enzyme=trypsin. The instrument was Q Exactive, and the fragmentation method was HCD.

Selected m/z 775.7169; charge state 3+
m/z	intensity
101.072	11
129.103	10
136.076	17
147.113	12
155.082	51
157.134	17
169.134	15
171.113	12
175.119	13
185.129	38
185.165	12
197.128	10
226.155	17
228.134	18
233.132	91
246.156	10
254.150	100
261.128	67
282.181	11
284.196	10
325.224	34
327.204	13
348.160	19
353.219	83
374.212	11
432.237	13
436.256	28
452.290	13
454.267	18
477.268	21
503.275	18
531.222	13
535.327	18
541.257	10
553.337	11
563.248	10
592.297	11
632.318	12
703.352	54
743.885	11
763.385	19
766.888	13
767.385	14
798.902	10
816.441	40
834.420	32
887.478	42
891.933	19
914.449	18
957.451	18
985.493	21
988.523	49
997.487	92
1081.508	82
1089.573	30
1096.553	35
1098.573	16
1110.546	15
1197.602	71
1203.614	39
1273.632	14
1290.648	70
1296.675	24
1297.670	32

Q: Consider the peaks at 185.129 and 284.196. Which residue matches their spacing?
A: Measured gap 99.067 versus residue mass 99.068: a match to valine (V).

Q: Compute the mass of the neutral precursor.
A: 2324.129 Da. Working: subtract the proton mass 1.00728 from the m/z, then multiply by 3.

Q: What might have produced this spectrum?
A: ALVQMADGNQAQLAMSHLNGQK
Posterior probability: 0.98

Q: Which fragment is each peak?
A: 147.113 = y1+ | 914.449 = y8+ | 985.493 = y9+ | 1098.573 = y10+ | 1297.670 = y12+ | 798.902 = y15++ | 891.933 = y17++ | 957.451 = y18++ | 185.129 = b2+ | 284.196 = b3+ | 997.487 = b19++ | 129.103 = y1-H2O+ | 1081.508 = b11-H2O+ | 157.134 = a2+ | 101.072 = imm Q

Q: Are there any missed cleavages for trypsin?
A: There are none.